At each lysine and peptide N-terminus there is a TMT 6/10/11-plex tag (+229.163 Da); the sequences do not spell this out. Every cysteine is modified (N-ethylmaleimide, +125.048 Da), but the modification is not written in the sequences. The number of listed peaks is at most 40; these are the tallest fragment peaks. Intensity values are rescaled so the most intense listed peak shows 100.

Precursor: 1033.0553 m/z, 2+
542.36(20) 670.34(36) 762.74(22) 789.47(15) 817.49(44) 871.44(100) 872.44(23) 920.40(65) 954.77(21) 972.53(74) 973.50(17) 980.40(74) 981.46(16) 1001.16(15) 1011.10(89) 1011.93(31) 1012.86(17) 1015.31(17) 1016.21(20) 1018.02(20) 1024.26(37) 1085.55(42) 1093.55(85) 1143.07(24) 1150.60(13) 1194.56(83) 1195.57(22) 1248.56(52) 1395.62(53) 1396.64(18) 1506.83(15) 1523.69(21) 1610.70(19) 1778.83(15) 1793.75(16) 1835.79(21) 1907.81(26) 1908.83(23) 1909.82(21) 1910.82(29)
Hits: {"GPASQFYITPNTSLSPR": "99%"}
Mods: only the fixed ones | Molecular formula: C90[13C]4H146N23[15N]O28 | Precursor error: +5.7 ppm | Bonds covered: 10 of 16 | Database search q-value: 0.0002 | Protein match: YLP motif-containing protein 1 (Ylpm1, D3YWX2) | Species: Mus musculus | Order not fixed by the main ion series: P2-A3, P10-T12, S13-S15, P16-R17
Explained peaks:
* 542.36 = b4
* 670.34 = b5
* 762.74 = y13 2+
* 789.47 = a6
* 817.49 = b6
* 871.44 = y8
* 872.44 = y8 M+1
* 972.53 = y9
* 973.50 = y9 M+1
* 980.40 = b7
* 981.46 = b7 M+1
* 1024.26 = p-H2O 2+
* 1085.55 = y10
* 1093.55 = b8
* 1194.56 = b9
* 1195.57 = b9 M+1
* 1248.56 = y11
* 1395.62 = y12
* 1396.64 = y12 M+1
* 1506.83 = b12
* 1523.69 = y13
* 1610.70 = y14
* 1778.83 = y16
* 1793.75 = b15

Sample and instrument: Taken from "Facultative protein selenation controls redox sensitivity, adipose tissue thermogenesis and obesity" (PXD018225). Sample organism: Mus musculus. The proteins had been digested by trypsin. Instrument used: LTQ Orbitrap Velos. Fragmentation used: CID. Fragment m/z values are accurate only to about 0.5.